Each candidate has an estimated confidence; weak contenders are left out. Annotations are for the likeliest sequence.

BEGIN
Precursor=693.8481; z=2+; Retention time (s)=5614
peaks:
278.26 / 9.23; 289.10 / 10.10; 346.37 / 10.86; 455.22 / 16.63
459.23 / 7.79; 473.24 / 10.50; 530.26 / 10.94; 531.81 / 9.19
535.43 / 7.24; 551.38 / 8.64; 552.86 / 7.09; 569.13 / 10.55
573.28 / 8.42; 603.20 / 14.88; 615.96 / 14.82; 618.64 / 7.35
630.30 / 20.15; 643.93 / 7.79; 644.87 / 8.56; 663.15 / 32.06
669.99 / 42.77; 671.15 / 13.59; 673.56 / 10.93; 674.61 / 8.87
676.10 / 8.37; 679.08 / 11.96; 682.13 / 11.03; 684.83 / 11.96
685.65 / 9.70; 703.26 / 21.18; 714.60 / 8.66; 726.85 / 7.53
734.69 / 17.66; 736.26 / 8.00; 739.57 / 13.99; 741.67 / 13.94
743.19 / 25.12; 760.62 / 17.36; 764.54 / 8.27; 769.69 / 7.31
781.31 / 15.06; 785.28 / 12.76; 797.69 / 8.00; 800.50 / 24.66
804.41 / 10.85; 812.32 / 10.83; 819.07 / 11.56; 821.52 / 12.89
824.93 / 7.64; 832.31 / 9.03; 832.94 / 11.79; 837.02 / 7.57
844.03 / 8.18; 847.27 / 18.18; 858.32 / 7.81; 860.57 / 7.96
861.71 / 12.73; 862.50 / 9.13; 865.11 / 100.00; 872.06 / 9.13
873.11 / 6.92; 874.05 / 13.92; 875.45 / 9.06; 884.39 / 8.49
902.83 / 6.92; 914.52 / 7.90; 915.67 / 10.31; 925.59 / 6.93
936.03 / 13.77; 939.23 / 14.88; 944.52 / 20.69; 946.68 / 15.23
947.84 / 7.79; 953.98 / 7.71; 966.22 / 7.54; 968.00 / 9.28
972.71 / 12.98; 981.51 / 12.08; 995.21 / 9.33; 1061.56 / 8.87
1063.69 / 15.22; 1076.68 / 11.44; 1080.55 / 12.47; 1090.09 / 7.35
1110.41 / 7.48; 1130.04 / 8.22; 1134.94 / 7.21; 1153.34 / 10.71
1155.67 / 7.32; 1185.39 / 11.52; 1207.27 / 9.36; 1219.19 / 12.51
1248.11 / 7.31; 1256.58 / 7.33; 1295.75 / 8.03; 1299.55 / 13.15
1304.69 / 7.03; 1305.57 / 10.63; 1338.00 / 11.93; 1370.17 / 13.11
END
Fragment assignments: 289.10 y3+, 455.22 b6-H2O+, 459.23 y5+, 473.24 b6+, 530.26 b7+, 569.13 b8-H2O+, 573.28 y7+, 630.30 y8+, 684.83 prec-H2O++, 800.50 y10+, 914.52 y12+, 1061.56 y13+, 1080.55 b15-H2O+, 1155.67 b16+
Likeliest peptide: GPGGGFGGGIGGGIGGGR
Confidence: near certain, 99%
Modified residues: none
Formula: C58H91N21O19
Intensity explained: 14%
Backbone bonds with an ion: 9 of 17
Protein match: Keratin, type II cytoskeletal 1b (Krt77, Q6IFZ6)
Protein positions: 82-99
Taxon: Mus musculus
Precursor neutral mass: 1385.682 Da

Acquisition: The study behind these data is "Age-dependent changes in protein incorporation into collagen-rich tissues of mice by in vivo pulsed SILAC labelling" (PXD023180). organism=Mus musculus. Conditions of this sample: treatment: pulsed SILAC heavy lysine diet. The proteins were cleaved with trypsin. Ion dissociation was performed by CID. The fragment scans are low resolution (about ±0.5 m/z).